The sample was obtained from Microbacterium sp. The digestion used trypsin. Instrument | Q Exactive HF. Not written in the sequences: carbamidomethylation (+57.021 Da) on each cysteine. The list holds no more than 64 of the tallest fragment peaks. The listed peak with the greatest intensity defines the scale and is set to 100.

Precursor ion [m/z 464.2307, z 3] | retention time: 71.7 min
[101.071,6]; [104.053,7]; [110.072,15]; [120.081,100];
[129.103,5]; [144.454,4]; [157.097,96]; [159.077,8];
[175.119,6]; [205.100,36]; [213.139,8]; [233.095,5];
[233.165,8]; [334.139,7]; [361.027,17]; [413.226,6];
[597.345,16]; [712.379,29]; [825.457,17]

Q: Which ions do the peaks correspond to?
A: 175.119 y1 +R | 413.226 y3 +HT | 597.345 y5 +AL | 712.379 y6 +D | 825.457 y7 +L | 233.095 b2 +TM | 205.100 a2 | 334.139 internal-DAF | 104.053 imm(M) | 110.072 imm(H) | 120.081 imm(F)

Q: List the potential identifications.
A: TMDAFLDALHTR [0.99]

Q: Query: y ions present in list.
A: y1, y3, y5, y6 and y7.

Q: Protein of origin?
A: GntR family transcriptional regulator (F6W70_14580, A0AAD3X1N3, Microbacterium maritypicum), residues 207 to 218; number of other genes with the same peptide: 2.